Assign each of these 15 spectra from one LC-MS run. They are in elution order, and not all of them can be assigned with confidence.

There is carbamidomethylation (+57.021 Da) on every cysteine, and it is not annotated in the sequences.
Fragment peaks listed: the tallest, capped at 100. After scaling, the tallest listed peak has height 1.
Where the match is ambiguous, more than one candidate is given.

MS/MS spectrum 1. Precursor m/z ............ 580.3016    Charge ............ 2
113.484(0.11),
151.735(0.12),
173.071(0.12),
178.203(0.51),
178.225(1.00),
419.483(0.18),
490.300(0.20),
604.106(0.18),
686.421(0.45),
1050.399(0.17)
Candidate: ETNEPVK[+114.0429]TK (medium); or ETNEPVKTK[+114.0429] (very low)
Same sequence; the site is what is uncertain.
Fragment ions, assuming the first:
* 490.300 = y3+
* 686.421 = y5+

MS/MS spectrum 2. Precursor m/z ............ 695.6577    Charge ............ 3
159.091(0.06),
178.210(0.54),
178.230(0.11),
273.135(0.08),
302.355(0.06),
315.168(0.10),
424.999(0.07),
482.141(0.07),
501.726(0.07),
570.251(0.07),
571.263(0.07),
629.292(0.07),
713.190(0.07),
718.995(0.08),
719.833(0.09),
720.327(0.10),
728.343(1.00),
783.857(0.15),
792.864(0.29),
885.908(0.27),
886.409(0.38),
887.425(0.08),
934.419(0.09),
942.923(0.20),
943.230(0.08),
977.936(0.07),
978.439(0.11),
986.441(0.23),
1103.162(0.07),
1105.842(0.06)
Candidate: LSNWEPK[+114.0429]DDAMSEHRR (fairly high)
Fragment ions:
* 728.343 = y11++
* 792.864 = y12++
* 885.908 = y13++
* 942.923 = y14++
* 986.441 = y15++
* 315.168 = b3+
* 719.833 = y11-NH3++
* 783.857 = y12-H2O++
* 934.419 = y14-NH3++
* 977.936 = y15-NH3++
* 570.251 = internal PK[+114.0429]DD
* 159.091 = imm W
* 886.409 = y13++ isotope
* 978.439 = y15-NH3++ isotope

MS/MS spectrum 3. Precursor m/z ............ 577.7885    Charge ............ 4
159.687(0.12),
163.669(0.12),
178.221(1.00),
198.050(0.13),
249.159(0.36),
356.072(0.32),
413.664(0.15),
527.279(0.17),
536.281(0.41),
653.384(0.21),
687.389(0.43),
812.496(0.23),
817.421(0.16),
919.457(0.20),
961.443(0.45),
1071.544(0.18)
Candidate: YLTNEREPYAPGTEGNVK[+114.0429]R (low)
Fragment ions:
* 687.389 = y5+
* 1071.544 = y9+
* 536.281 = y9++
* 527.279 = y9-H2O++
* 249.159 = a2+

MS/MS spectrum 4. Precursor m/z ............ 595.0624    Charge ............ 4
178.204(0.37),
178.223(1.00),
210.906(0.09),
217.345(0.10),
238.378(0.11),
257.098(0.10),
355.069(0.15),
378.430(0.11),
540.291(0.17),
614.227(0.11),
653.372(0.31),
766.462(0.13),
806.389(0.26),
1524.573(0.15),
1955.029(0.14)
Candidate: HFVDSHHQK[+114.0429]PVNAIIEHVR (low)
Fragment ions:
* 540.291 = y4+
* 653.372 = y5+
* 766.462 = y6+
* 806.389 = b13++

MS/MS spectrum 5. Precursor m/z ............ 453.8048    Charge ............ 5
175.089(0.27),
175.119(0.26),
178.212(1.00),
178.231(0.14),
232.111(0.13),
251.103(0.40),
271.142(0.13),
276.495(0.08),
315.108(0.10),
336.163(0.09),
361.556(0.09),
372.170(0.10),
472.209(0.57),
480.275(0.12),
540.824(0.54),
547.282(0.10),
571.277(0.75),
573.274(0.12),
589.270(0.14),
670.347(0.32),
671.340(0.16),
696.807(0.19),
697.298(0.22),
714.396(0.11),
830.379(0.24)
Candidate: AMGK[+114.0429]AYHPGCFTCVVCHR (fairly high)
Fragment ions:
* 175.119 = y1+
* 472.209 = y3+
* 571.277 = y4+
* 670.347 = y5+
* 830.379 = y6+
* 696.807 = y11++
* 175.089 = a2+
* 232.111 = a3+
* 372.170 = internal AYH

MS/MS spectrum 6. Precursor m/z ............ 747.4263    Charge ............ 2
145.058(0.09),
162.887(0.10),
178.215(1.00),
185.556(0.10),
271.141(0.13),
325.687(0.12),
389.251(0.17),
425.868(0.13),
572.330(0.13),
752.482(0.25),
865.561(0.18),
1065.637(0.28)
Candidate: GSGNLEAIHIIK[+114.0429]K (medium); or GSGNLEAIHIIKK[+114.0429] (very low)
Same sequence; the site is what is uncertain.
Fragment ions, assuming the first:
* 389.251 = y2+
* 752.482 = y5+
* 865.561 = y6+
* 1065.637 = y8+
* 145.058 = b2+

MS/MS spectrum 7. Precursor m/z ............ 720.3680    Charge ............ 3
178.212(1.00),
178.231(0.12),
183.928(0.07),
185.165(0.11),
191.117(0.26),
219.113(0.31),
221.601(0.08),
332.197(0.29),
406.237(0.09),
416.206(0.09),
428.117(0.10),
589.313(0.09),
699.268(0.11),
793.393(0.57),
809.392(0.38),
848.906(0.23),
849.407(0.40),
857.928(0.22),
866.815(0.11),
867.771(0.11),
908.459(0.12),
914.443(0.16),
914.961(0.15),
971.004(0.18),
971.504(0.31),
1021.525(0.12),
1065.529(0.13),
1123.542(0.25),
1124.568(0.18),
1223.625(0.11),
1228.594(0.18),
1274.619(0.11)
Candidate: AFLIEPEHVNTVGYGK[+114.0429]DR (fairly high)
Fragment ions:
* 589.313 = y4+
* 809.392 = y6+
* 908.459 = y7+
* 1123.542 = y9+
* 793.393 = y13++
* 914.443 = y15++
* 971.004 = y16++
* 219.113 = b2+
* 332.197 = b3+
* 848.906 = y14-H2O++
* 849.407 = y14-NH3++
* 191.117 = a2+
* 971.504 = y16++ isotope

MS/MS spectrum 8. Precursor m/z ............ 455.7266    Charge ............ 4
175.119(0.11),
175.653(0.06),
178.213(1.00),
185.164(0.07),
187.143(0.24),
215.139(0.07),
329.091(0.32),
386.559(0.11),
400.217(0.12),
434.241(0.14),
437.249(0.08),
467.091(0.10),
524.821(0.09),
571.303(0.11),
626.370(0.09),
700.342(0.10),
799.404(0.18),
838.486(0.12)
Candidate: EGCFAK[+114.0429]TLVEHVGMK (fairly high)
Fragment ions:
* 434.241 = y4+
* 571.303 = y5+
* 700.342 = y6+
* 799.404 = y7+
* 400.217 = y7++
* 329.091 = b3-H2O+

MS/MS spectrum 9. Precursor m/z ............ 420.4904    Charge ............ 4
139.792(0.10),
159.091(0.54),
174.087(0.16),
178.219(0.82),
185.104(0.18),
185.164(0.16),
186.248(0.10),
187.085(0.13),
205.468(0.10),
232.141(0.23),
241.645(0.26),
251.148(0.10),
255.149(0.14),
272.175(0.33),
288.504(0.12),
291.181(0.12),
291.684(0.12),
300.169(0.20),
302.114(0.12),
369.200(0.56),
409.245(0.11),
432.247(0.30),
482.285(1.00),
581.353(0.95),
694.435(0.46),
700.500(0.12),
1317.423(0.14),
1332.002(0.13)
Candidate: NSLK[+114.0429]ELWLVIHGR (fairly high)
Fragment ions:
* 232.141 = y2+
* 369.200 = y3+
* 185.104 = y3++
* 482.285 = y4+
* 241.645 = y4++
* 581.353 = y5+
* 291.181 = y5++
* 694.435 = y6+
* 432.247 = y7-NH3++
* 174.087 = a2+
* 272.175 = internal LW-CO
* 300.169 = internal LW
* 159.091 = imm W

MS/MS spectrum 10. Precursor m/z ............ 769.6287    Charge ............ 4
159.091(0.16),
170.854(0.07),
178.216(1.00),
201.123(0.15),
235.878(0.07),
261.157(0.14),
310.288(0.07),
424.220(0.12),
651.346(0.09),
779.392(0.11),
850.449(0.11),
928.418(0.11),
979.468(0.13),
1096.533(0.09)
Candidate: EVTEFGNKYWLMLNEK[+114.0429]EAQQVYGGK (low); or EVTEFGNK[+114.0429]YWLMLNEKEAQQVYGGK (very low)
Same sequence; the site is what is uncertain.
Fragment ions, assuming the first:
* 261.157 = y3+
* 424.220 = y4+
* 651.346 = y6+
* 779.392 = y7+
* 850.449 = y8+
* 979.468 = y9+
* 201.123 = a2+
* 159.091 = imm W

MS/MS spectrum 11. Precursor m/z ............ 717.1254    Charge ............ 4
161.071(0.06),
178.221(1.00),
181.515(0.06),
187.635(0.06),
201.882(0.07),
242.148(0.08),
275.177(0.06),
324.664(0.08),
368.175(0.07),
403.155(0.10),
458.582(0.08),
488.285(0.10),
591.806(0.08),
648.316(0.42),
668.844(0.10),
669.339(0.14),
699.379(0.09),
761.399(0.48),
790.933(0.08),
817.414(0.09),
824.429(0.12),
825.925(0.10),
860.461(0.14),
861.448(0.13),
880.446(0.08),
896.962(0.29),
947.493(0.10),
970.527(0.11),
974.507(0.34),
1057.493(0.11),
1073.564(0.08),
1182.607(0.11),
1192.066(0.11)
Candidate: LKEK[+114.0429]LEDPDPGVQSAAVNVICELAR (low); or LK[+114.0429]EKLEDPDPGVQSAAVNVICELAR (low)
Same sequence; the site is what is uncertain.
Fragment ions, assuming the first:
* 488.285 = y4+
* 648.316 = y5+
* 324.664 = y5++
* 761.399 = y6+
* 860.461 = y7+
* 974.507 = y8+
* 970.527 = b7+
* 1182.607 = b9+
* 591.806 = b9++
* 668.844 = b11++
* 825.925 = b14++
* 861.448 = b15++
* 896.962 = b16++
* 669.339 = b18+++
* 817.414 = b14-NH3++

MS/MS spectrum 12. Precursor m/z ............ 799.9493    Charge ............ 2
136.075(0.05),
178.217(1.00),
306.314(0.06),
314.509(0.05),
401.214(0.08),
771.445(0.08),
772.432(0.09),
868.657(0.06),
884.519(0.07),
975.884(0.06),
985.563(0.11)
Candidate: [-17.0265]-QFLK[+114.0429]TLTGVLPER (fairly high)
Fragment ions:
* 401.214 = y3+
* 771.445 = y7+
* 884.519 = y8+
* 985.563 = y9+

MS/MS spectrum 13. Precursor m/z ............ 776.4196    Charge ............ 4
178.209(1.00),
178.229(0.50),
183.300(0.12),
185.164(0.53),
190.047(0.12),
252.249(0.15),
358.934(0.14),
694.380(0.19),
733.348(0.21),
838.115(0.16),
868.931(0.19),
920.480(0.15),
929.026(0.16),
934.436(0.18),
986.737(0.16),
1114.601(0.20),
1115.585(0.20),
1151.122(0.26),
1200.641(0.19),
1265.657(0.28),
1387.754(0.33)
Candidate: LVSAGFQTAEELLEVKPSELSK[+114.0429]EVGISK (low); or LVSAGFQTAEELLEVKPSELSKEVGISK[+114.0429] (very low)
Same sequence; the site is what is uncertain.
Fragment ions, assuming the first:
* 1387.754 = y12+
* 694.380 = y12++
* 929.026 = y16++
* 1114.601 = y19++
* 1200.641 = y21++
* 185.164 = a2+

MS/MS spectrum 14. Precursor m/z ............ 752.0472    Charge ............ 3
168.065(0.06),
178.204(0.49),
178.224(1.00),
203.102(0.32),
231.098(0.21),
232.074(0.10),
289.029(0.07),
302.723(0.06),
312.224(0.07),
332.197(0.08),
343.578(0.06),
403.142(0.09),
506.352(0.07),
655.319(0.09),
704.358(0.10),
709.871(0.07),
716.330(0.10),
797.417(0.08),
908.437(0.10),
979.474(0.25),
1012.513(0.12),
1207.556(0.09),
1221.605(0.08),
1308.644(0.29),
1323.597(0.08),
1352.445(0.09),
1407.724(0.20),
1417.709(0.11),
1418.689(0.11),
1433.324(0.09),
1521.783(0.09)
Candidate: TEGDIFAIVSK[+114.0429]AEEFDQIK (fairly high)
Fragment ions:
* 908.437 = y7+
* 979.474 = y8+
* 1221.605 = y9+
* 1308.644 = y10+
* 1407.724 = y11+
* 704.358 = y11++
* 1012.513 = y17++
* 231.098 = b2+
* 403.142 = b4+
* 716.330 = b7-H2O+
* 203.102 = a2+
* 332.197 = internal IFA

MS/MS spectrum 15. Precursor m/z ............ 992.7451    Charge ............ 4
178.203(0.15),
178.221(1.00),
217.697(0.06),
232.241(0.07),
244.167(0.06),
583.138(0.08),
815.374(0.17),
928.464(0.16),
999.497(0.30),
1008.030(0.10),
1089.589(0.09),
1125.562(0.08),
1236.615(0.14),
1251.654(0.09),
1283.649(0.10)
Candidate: AGQEM[+15.9949]SLAALK[+114.0429]QHDPYITSIADLTGQVALYTFCPK (low)
Fragment ions:
* 244.167 = y2+
* 815.374 = y6+
* 928.464 = y7+
* 999.497 = y8+
* 1283.649 = y11+

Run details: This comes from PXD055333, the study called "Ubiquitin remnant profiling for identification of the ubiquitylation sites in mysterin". The origin of the sample is Homo sapiens. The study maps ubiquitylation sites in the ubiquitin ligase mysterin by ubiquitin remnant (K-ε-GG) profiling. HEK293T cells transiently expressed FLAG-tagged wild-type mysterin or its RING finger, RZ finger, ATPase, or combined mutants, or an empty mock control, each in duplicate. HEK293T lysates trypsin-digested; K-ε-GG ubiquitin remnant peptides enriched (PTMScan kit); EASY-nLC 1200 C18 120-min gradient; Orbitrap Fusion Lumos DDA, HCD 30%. The sample: strain: HEK293T; material: cells; genotype: mysterin RING finger mutant (H4014N) overexpression; extract: K-ε-GG ubiquitin remnant peptide enrichment. Digestion of the proteins employed trypsin. How were the spectra acquired? On Orbitrap Fusion Lumos, using HCD.